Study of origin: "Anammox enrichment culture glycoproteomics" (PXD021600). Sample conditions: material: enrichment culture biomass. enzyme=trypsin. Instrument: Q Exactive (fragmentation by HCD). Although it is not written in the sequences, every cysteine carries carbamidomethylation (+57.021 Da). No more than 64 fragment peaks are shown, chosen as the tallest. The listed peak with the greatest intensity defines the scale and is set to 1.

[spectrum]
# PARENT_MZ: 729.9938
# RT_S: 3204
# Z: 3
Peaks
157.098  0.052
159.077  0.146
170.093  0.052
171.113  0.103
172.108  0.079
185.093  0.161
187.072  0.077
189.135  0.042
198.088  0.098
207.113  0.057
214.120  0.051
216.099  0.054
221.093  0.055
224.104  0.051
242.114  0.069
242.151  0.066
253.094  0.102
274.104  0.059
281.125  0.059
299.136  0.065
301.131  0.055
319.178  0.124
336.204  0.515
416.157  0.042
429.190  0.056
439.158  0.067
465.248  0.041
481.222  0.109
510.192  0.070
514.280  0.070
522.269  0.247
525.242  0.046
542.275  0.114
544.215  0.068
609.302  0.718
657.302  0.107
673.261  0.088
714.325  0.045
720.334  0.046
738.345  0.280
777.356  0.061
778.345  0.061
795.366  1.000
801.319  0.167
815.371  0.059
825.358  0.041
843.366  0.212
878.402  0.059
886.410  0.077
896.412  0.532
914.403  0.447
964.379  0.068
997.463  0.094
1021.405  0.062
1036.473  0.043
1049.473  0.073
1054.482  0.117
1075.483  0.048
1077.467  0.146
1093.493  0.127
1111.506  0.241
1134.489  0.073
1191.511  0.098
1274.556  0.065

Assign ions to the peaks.
internal GT 159.077 | b2 171.113 | y1-NH3 172.108 | internal GE 187.072 | y1 189.135 | internal GGT-H2O 198.088 | internal GGT 216.099 | internal YG 221.093 | b3 242.151 | internal HD 253.094 | internal GES 274.104 | internal YH 301.131 | y2-NH3 319.178 | y2 336.204 | internal YHD 416.157 | internal GAYH 429.190 | internal HDGE 439.158 | y3 465.248 | a5 514.280 | y4 522.269 | b5 542.275 | y5 609.302 | b6 657.302 | b7 714.325 | y6-H2O 720.334 | y6 738.345 | y7-H2O 777.356 | y7-NH3 778.345 | y7 795.366 | a8 815.371 | b8-H2O 825.358 | b8 843.366 | y8-H2O 878.402 | a9 886.410 | y8 896.412 | b9 914.403 | y9 997.463 | y10-H2O 1036.473 | a10 1049.473 | y10 1054.482 | b10 1077.467 | y11-H2O 1093.493 | y11 1111.506 | b11 1134.489 | b12 1191.511

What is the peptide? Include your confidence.
IGAYHDGEAYGGTTGESGEFR(+14.02) (90%)

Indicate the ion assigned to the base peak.
For m/z 795.366, the assignment is y7: the last 7 residues (GESGEFR), charge 1+.